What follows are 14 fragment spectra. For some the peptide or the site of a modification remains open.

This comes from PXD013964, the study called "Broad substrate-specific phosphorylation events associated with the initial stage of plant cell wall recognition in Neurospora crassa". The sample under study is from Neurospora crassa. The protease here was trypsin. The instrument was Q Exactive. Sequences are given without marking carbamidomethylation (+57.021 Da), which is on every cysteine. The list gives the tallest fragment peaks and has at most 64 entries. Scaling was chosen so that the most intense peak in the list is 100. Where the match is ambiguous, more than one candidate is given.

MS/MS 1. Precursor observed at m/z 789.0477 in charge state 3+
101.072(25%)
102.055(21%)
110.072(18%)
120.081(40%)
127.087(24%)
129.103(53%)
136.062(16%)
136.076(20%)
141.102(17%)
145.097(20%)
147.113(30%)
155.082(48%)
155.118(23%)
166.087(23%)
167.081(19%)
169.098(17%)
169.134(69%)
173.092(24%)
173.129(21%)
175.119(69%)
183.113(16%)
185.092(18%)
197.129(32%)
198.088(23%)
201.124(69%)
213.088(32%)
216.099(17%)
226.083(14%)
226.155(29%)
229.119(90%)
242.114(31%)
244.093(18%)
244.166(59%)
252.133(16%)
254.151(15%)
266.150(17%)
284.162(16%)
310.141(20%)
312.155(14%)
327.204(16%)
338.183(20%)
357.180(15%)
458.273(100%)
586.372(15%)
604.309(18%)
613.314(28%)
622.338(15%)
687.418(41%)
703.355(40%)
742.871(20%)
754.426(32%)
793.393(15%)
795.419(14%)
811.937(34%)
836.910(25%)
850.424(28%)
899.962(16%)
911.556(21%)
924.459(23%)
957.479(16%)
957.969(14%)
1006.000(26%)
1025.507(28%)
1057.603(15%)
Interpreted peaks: 175.12 is y1+ +R | 458.27 is y4+ +PVS | 586.37 is y5+ +K | 687.42 is y6+ +T | 1057.60 is y9+ +EQI | 622.34 is y11++ +AD | 229.12 is b2+ +VE | 742.87 is y14-H3PO4++ | 793.39 is y15-H3PO4++ | 836.91 is y16-H3PO4++ | 201.12 is a2+ | 254.15 is internal GPV | 266.15 is internal PVS-H2O | 284.16 is internal PVS | 327.20 is internal TKP | 101.07 is Imm-Q | 102.06 is Imm-E
Peptide call: VELGPVSTGS(ph)DADEQITKPVSR, 0.80; alternatively VELGPVST(ph)GSDADEQITKPVSR, 0.05
Positional isomers that this scan does not fully resolve.

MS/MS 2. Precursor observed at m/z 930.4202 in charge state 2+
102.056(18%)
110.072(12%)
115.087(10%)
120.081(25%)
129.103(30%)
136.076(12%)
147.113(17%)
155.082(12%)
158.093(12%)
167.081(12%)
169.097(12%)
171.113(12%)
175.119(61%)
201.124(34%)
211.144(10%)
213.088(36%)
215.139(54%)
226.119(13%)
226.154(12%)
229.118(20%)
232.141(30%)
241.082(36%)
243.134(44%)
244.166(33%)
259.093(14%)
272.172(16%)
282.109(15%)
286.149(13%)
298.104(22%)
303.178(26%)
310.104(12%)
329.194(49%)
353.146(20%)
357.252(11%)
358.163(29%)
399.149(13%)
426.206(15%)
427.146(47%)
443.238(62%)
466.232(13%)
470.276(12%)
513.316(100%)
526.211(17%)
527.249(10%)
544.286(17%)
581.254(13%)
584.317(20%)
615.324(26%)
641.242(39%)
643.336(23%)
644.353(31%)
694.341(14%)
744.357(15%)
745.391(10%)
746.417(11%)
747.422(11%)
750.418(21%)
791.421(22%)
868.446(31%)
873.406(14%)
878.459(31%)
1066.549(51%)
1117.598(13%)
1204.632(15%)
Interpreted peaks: 175.12 is y1+ +R | 232.14 is y2+ +G | 303.18 is y3+ +A | 513.32 is y5+ +PI | 644.35 is y6+ +M | 791.42 is y7+ +F | 878.46 is y8+ +S | 243.13 is b2+ +LE | 158.09 is y1-NH3+ | 286.15 is y3-NH3+ | 215.14 is a2+ | 102.06 is Imm-E | 120.08 is Imm-F
Peptide call: LESNGGSGS(ph)LSFMPIAGR, 0.85; alternatively LESNGGS(ph)GSLSFMPIAGR, 0.10
Positional isomers that this scan does not fully resolve.

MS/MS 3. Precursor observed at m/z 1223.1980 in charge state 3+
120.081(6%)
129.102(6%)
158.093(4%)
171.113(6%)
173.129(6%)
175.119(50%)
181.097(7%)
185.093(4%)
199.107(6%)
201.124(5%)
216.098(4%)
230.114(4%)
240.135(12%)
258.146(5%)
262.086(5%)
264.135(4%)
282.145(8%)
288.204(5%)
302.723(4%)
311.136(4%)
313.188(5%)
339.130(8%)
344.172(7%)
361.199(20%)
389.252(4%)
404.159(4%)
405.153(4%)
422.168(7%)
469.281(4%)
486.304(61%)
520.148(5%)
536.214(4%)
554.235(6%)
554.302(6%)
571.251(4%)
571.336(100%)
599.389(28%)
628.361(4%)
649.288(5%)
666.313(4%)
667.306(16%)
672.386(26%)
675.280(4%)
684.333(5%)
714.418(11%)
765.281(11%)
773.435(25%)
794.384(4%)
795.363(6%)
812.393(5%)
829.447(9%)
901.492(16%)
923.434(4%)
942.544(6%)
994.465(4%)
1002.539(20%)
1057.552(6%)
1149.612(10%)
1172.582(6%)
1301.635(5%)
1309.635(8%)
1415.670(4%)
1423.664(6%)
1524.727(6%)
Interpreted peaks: 175.12 is y1+ +R | 361.20 is y2+ +W | 571.34 is y4+ +PL | 672.39 is y5+ +T | 773.44 is y6+ +T | 901.49 is y7+ +Q | 1002.54 is y8+ +T | 1149.61 is y9+ +F | 1309.64 is y10+ +C | 1524.73 is y12+ +TN | 344.17 is y2-NH3+ | 571.25 is b6-H3PO4+ | 684.33 is b7-H3PO4+ | 765.28 is b7-NH3+ | 812.39 is b8-H3PO4+ | 158.09 is a2+ | 171.11 is internal TP-CO | 181.10 is internal TP-H2O | 199.11 is internal TP | 216.10 is internal TN | 230.11 is internal TQ | 262.09 is internal TC | 675.28 is internal PTTCTN | 120.08 is Imm-F
Peptide call: QGS(ph)TTNLQGAAGNSTDTPTTCTNCFTQTTPLWR, 0.35; alternatively QGSTT(ph)NLQGAAGNSTDTPTTCTNCFTQTTPLWR, 0.25; alternatively QGST(ph)TNLQGAAGNSTDTPTTCTNCFTQTTPLWR, 0.25; alternatively anything else, 0.15
Positional isomers that this scan does not fully resolve.

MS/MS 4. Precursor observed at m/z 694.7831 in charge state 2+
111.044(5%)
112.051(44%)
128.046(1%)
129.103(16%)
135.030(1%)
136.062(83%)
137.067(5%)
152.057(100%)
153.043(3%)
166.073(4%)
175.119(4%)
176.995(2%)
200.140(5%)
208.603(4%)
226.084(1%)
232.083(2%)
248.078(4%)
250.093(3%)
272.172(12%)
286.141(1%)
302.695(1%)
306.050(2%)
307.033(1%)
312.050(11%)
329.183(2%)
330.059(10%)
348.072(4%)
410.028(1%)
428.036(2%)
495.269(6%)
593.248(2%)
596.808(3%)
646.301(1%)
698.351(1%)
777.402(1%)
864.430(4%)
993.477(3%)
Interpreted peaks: 175.12 is y1+ +R | 272.17 is y2+ +P | 593.25 is y5+ +PGS(ph) | 200.14 is b2+ +AK | 329.18 is b3+ +E | 495.27 is y5-H3PO4+ | 698.35 is b8-H3PO4+
Peptide call: AKES(ph)GGSVPGS(ph)PR, 0.65; alternatively AKESGGS(ph)VPGS(ph)PR, 0.20
Positional isomers that this scan does not fully resolve.

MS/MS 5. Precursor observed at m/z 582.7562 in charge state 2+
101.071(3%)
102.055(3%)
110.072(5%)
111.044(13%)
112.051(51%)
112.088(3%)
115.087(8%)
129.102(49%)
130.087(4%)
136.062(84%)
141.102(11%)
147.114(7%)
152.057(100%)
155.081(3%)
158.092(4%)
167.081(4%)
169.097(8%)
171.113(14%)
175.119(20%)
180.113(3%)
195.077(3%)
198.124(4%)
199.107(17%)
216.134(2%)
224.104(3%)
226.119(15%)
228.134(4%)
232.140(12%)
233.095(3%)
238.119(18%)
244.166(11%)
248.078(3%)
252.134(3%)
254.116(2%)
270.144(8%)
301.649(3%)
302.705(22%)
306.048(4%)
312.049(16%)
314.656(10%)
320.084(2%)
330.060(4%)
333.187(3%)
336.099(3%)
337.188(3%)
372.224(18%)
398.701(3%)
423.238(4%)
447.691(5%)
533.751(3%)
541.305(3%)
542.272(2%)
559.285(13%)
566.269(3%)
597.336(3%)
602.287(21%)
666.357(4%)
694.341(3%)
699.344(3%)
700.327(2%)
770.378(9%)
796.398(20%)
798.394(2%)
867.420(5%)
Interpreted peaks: 175.12 is y1+ +R | 333.19 is y3+ +AS | 559.29 is y5+ +PE | 447.69 is y8++ +PAS(ph) | 199.11 is b2+ +TP | 270.14 is b3+ +A | 158.09 is y1-NH3+ | 314.66 is y6-H3PO4++ | 699.34 is y7-H3PO4+ | 796.40 is y8-H3PO4+ | 398.70 is y8-H3PO4++ | 867.42 is y9-H3PO4+ | 252.13 is b3-H2O+ | 171.11 is a2+ | 102.06 is Imm-E | 112.09 is Imm-R-NH3
Peptide call: TPAPAS(ph)PEASR picked at isotope +1, 0.75; alternatively anything else, 0.25

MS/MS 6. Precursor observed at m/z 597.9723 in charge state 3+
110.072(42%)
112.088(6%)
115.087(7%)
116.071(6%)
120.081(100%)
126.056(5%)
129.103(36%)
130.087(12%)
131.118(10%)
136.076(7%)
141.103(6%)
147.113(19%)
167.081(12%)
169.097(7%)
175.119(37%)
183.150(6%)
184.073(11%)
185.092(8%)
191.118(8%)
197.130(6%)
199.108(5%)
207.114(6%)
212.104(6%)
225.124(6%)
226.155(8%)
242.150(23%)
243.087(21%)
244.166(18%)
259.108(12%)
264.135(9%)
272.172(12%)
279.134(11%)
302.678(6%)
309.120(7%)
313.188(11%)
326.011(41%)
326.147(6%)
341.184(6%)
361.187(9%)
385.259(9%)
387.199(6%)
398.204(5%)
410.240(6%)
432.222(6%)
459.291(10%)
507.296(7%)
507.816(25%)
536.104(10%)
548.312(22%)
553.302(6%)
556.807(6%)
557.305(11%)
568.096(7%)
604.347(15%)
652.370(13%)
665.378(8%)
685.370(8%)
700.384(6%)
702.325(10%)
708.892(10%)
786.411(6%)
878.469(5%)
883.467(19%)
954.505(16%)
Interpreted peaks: 147.11 is y1+ +K | 244.17 is y2+ +P | 702.33 is y6+ | 197.13 is b2+ +VP | 652.37 is b6+ | 129.10 is y1-H2O+ | 130.09 is y1-NH3+ | 226.16 is y2-H2O+ | 313.19 is y3-H3PO4+ | 410.24 is y4-H3PO4+ | 507.30 is y5-H3PO4+ | 604.35 is y6-H3PO4+ | 302.68 is y6-H3PO4++
Peptide call: VPINLDPNNLPPPS(ph)PK, 0.90

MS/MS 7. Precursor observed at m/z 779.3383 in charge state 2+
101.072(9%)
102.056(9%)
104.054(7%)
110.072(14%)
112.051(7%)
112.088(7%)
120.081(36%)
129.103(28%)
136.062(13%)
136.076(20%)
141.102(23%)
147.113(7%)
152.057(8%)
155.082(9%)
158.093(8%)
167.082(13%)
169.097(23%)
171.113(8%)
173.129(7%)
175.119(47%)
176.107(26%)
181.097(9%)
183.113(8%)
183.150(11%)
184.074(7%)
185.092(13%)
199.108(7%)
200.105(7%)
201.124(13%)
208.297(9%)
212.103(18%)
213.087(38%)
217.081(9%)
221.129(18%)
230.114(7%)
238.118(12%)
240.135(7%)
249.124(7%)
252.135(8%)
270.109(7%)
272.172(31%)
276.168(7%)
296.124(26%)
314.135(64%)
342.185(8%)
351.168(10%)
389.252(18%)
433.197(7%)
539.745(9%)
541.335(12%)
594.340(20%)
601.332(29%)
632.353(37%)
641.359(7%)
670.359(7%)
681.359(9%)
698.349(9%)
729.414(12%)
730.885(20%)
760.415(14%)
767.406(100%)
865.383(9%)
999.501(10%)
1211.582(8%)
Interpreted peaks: 175.12 is y1+ +R | 389.25 is y3+ +TL | 601.33 is y5+ +PD | 865.38 is y7+ +PS(ph) | 433.20 is y7++ | 249.12 is b2+ +FT | 158.09 is y1-NH3+ | 670.36 is y6-H3PO4+ | 767.41 is y7-H3PO4+ | 999.50 is y9-H3PO4+ | 1211.58 is y11-H3PO4+ | 221.13 is a2+ | 296.12 is internal TPD-H2O | 314.14 is internal TPD | 104.05 is Imm-M | 112.09 is Imm-R-NH3 | 120.08 is Imm-F
Peptide call: FTPDTMPS(ph)PDTLR, 0.99

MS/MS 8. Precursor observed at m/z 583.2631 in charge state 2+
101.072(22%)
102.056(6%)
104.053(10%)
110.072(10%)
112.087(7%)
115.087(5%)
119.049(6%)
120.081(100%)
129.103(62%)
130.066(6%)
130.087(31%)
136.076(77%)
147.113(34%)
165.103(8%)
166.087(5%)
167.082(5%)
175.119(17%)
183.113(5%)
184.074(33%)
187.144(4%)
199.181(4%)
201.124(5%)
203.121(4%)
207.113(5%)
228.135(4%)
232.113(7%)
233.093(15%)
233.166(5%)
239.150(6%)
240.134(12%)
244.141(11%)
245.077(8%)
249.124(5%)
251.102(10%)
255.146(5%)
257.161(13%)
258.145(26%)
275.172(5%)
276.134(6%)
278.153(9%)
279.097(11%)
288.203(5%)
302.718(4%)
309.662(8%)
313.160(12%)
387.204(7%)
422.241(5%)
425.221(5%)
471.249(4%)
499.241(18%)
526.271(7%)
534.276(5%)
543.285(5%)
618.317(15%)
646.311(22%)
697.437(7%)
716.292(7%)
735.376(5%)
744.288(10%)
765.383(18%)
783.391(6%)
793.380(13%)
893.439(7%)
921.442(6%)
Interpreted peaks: 147.11 is y1+ +K | 275.17 is y2+ +Q | 422.24 is y3+ +F | 244.14 is b2+ +RS | 744.29 is b5+ +S(ph)WF | 129.10 is y1-H2O+ | 130.09 is y1-NH3+ | 257.16 is y2-H2O+ | 258.15 is y2-NH3+ | 313.16 is b3-H3PO4+ | 499.24 is b4-H3PO4+ | 646.31 is b5-H3PO4+ | 793.38 is b6-H3PO4+ | 921.44 is b7-H3PO4+ | 716.29 is a5+ | 534.28 is precursor-H3PO4++ | 101.07 is Imm-Q | 112.09 is Imm-R-NH3 | 120.08 is Imm-F
Peptide call: RSS(ph)WFFQK, 0.90; alternatively RS(ph)SWFFQK, 0.05
Positional isomers that this scan does not fully resolve.

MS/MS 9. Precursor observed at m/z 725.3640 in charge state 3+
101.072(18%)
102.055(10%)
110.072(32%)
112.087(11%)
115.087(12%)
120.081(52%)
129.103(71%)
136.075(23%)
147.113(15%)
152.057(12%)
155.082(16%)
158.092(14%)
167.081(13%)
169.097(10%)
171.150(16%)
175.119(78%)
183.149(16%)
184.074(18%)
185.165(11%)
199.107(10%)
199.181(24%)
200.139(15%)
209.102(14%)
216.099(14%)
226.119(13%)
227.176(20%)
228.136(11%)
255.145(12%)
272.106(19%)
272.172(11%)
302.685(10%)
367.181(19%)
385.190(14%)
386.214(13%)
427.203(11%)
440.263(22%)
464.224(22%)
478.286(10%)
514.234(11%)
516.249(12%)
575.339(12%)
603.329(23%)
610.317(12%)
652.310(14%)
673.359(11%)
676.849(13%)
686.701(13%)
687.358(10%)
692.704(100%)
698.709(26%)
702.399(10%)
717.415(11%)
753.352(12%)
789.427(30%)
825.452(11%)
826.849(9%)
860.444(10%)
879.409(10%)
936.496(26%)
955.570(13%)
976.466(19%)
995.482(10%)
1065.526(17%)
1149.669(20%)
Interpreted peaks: 175.12 is y1+ +R | 955.57 is y9+ | 478.29 is y9++ | 1149.67 is y11+ +PP | 575.34 is y11++ | 717.42 is y13++ +QR | 825.45 is y15++ +SE | 158.09 is y1-NH3+ | 427.20 is b4-H3PO4+ | 514.23 is b5-H3PO4+ | 464.22 is b8-H3PO4++ | 692.70 is precursor-H3PO4+++ | 101.07 is Imm-Q | 102.06 is Imm-E | 112.09 is Imm-R-NH3
Peptide call: SRNS(ph)SEQRPPPPTTSIALR, 0.45; alternatively S(ph)RNSSEQRPPPPTTSIALR, 0.40; alternatively anything else, 0.15
Positional isomers that this scan does not fully resolve.

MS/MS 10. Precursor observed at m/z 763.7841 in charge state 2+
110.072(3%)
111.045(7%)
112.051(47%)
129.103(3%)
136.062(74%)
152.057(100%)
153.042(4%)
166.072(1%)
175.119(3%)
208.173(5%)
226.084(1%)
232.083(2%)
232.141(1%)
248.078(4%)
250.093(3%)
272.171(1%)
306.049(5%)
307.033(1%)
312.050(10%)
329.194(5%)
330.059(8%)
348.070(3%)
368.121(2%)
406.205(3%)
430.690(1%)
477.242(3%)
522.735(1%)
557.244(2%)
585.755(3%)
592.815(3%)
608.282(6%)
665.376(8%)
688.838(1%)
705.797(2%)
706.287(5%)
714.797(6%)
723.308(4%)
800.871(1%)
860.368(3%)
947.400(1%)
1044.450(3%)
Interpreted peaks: 175.12 is y1+ +R | 232.14 is y2+ +G | 406.21 is y4+ +SS | 477.24 is y5+ +A | 608.28 is y6+ +M | 723.31 is y7+ +D | 860.37 is y8+ +H | 430.69 is y8++ | 947.40 is y9+ +S | 1044.45 is y10+ +P | 522.74 is y10++ | 557.24 is y11-H3PO4++ | 585.76 is y12-H3PO4++ | 706.29 is b8-H3PO4+ | 714.80 is precursor-H3PO4++ | 110.07 is Imm-H
Peptide call: SGNGS(ph)PSHDMASSGR, 0.90

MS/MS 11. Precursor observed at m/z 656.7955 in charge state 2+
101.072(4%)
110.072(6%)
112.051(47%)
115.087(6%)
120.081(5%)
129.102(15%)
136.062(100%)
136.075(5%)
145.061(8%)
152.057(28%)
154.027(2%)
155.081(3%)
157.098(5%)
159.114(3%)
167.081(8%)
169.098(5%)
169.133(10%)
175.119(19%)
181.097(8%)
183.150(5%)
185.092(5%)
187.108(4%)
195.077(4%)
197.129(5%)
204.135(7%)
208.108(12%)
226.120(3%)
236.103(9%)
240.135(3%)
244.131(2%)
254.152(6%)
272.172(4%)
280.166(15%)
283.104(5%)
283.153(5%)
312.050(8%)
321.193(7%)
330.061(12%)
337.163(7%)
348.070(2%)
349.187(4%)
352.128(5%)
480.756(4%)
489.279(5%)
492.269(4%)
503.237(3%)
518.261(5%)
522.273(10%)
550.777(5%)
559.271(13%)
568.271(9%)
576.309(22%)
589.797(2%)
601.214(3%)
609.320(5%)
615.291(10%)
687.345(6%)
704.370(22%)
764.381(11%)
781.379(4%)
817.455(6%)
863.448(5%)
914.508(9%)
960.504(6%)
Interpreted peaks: 175.12 is y1+ +R | 489.28 is y4+ +SNL | 576.31 is y5+ +S | 704.37 is y6+ +Q | 817.46 is y7+ +I | 914.51 is y8+ +P | 145.06 is b2+ +SG | 687.35 is y6-NH3+ | 492.27 is y9-H3PO4++ | 101.07 is Imm-Q
Peptide call: SGSS(ph)PIQSSNLR, 0.95

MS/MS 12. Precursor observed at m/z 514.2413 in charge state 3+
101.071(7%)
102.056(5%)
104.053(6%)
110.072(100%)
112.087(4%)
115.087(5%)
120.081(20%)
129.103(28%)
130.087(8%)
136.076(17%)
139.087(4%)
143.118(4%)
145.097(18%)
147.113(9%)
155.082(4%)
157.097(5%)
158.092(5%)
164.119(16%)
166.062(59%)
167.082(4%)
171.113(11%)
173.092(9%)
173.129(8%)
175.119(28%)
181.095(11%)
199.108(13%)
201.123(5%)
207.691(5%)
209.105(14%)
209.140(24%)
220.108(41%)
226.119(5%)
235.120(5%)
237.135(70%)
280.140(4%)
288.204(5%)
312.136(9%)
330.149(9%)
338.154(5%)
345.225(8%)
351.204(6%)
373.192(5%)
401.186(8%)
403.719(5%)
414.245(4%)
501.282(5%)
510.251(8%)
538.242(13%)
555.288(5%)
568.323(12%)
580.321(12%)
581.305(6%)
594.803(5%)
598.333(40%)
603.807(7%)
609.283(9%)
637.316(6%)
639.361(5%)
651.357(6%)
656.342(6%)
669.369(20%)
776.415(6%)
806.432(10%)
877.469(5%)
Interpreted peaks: 175.12 is y1+ +R | 288.20 is y2+ +L | 345.23 is y3+ +G | 237.14 is b2+ +VH | 637.32 is b6+ | 158.09 is y1-NH3+ | 414.25 is y4-H3PO4+ | 501.28 is y5-H3PO4+ | 598.33 is y6-H3PO4+ | 669.37 is y7-H3PO4+ | 806.43 is y8-H3PO4+ | 403.72 is y8-H3PO4++ | 877.47 is y9-H3PO4+ | 603.81 is y12-H3PO4++ | 209.14 is a2+ | 143.12 is internal GL-CO | 171.11 is internal GL | 199.11 is internal PT | 209.11 is internal AH | 235.12 is internal HP | 280.14 is internal AHA | 312.14 is internal PTM-H2O | 330.15 is internal PTM | 401.19 is internal PTMA | 538.24 is internal PTMAH | 609.28 is internal PTMAHA | 104.05 is Imm-M | 110.07 is Imm-H | 112.09 is Imm-R-NH3
Peptide call: VHPTMAHAPSS(ph)GLR, 0.55; alternatively VHPTMAHAPS(ph)SGLR, 0.40
Positional isomers that this scan does not fully resolve.

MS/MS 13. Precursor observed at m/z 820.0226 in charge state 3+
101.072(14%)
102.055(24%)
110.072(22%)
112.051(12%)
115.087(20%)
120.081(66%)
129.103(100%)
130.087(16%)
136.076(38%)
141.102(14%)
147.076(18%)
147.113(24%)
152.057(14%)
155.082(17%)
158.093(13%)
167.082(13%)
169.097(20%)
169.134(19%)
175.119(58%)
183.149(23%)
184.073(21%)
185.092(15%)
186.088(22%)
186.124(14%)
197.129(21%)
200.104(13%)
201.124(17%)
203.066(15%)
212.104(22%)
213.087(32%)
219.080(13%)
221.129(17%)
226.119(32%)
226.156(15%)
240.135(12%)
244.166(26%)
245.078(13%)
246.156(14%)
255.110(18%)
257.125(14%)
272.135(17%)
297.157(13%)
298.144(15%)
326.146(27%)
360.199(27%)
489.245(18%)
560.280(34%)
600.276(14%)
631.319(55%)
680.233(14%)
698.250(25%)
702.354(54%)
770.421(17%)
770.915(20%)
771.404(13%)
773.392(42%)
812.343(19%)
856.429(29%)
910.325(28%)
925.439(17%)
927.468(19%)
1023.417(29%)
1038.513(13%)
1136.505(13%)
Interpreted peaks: 175.12 is y1+ +R | 360.20 is y3+ +AN | 489.25 is y4+ +E | 560.28 is y5+ +A | 631.32 is y6+ +A | 702.35 is y7+ +A | 773.39 is y8+ +A | 272.14 is b2+ +RD | 698.25 is b6+ | 910.33 is b8+ +PD | 1023.42 is b9+ +L | 1136.51 is b10+ +I | 158.09 is y1-NH3+ | 856.43 is y9-CH4SO+ | 927.47 is y10-CH4SO+ | 255.11 is b2-NH3+ | 600.28 is b6-H3PO4+ | 680.23 is b6-H2O+ | 812.34 is b8-H3PO4+ | 925.44 is b9-H3PO4+ | 1038.51 is b10-H3PO4+ | 102.06 is Imm-E
Peptide call: RDSS(ph)TAPDLISDEAM(ox)AAAAEANR, 0.40; alternatively RDS(ph)STAPDLISDEAM(ox)AAAAEANR, 0.40; alternatively RDSST(ph)APDLISDEAM(ox)AAAAEANR, 0.15
Positional isomers that this scan does not fully resolve.

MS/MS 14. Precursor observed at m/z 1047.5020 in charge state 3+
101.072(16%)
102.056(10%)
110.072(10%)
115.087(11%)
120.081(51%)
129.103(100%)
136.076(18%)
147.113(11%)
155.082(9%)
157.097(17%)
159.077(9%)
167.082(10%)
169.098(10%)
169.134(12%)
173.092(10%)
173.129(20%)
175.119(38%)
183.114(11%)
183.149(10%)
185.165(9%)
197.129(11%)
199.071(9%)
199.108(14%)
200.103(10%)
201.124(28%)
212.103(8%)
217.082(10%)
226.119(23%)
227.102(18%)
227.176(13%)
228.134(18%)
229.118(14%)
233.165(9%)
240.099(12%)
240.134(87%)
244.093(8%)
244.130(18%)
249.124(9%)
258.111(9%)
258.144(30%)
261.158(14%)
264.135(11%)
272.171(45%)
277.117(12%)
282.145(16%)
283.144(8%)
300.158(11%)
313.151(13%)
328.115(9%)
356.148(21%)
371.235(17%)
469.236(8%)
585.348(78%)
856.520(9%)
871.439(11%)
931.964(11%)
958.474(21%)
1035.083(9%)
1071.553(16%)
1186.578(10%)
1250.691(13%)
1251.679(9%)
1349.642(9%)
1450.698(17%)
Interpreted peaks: 175.12 is y1+ +R | 585.35 is y5+ | 871.44 is y8+ +GND | 958.47 is y9+ +S | 1071.55 is y10+ +I | 1186.58 is y11+ +D | 1349.64 is y12+ +Y | 1450.70 is y13+ +T | 931.96 is y17++ | 159.08 is b2+ +GT | 258.14 is b3+ +V | 371.24 is b4+ +I | 240.13 is b3-H2O+ | 282.15 is internal PTT-H2O | 300.16 is internal PTT | 101.07 is Imm-Q | 102.06 is Imm-E | 120.08 is Imm-F | 136.08 is Imm-Y
Peptide call: GTVIFEQESESAPTTITYDISGNDPNAKR, 0.90